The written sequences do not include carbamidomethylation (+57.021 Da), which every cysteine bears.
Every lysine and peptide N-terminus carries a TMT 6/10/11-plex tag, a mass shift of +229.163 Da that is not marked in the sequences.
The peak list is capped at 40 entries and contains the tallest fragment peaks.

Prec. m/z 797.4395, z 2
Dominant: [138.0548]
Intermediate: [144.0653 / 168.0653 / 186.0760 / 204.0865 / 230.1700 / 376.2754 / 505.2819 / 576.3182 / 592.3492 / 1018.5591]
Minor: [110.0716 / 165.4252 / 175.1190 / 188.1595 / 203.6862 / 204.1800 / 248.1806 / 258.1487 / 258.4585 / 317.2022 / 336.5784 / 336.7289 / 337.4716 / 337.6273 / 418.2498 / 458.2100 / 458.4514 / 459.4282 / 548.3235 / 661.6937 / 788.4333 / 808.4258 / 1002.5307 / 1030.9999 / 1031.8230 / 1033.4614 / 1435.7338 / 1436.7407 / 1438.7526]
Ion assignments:
y1 +K: 376.28
y3 +SE: 592.35
y5 +TD: 808.43
y7 +PL: 1018.56
b1 +S: 317.20
b2 +T: 418.25
b3 +S: 505.28
b4 +A: 576.32
b8: 1002.53
a4: 548.32
prec-H2O^2: 788.43
whole tag: 230.17
Candidates, best first: {"STSAPLTDSEK": "high, 99%"}
PTMs: only the fixed ones
Calculated monoisotopic mass: 1592.8663 Da
Intensity explained: 32%
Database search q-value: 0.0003
Taxon: Mus musculus
Observed mass: 1592.864 Da
Residues whose order the peaks leave open: P5-L6, T7-D8, S9-E10

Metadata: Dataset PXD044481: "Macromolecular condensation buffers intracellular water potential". Species of origin: Mus musculus. Recorded for this sample: material: primary lung fibroblasts; tmt channels: control, hypoosmotic, hyperosmotic, low temperature, high temperature (duplicates) mixed in one run. The sample was digested using trypsin. MS/MS on Q Exactive, fragmentation by HCD.